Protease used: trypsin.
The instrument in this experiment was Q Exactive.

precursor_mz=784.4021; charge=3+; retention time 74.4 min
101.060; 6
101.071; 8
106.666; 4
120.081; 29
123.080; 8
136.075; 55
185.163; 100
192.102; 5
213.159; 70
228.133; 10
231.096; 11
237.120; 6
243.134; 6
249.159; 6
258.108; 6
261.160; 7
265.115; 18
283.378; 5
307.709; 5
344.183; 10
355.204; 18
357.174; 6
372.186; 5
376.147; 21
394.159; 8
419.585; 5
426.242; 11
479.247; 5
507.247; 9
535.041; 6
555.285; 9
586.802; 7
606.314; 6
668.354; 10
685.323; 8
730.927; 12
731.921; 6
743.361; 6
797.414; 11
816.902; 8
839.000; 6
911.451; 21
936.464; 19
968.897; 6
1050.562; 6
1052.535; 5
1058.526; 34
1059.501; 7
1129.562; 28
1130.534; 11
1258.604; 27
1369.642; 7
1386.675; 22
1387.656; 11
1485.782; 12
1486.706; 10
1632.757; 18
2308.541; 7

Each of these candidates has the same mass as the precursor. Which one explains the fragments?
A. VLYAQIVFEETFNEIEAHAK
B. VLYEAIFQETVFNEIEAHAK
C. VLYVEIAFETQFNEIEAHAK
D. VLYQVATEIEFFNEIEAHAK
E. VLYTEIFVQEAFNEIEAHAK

VLYTEIFVQEAFNEIEAHAK, option E.

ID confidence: 99%
Fragment matches: immonium Q at 101.071 | immonium F at 120.081 | immonium Y at 136.075 | a2 at 185.163 | b2 at 213.159 | int. VQ at 228.133 | int. TE at 231.096 | int. EI at 243.134 | int. QE at 258.108 | int. IF at 261.160 | int. YT at 265.115 | int. TEI at 344.183 | y3 at 355.204 | int. VQE at 357.174 | int. YTE-H2O at 376.147 | int. YTE at 394.159 | y4 at 426.242 | int. LYTE at 507.247 | y5 at 555.285 | b5 at 606.314 | y12-NH3^2 at 685.323 | y13^2 at 743.361 | y7 at 797.414 | y14^2 at 816.902 | y8 at 911.451 | y9 at 1058.526 | y10 at 1129.562 | y11 at 1258.604 | y12-NH3 at 1369.642 | y12 at 1386.675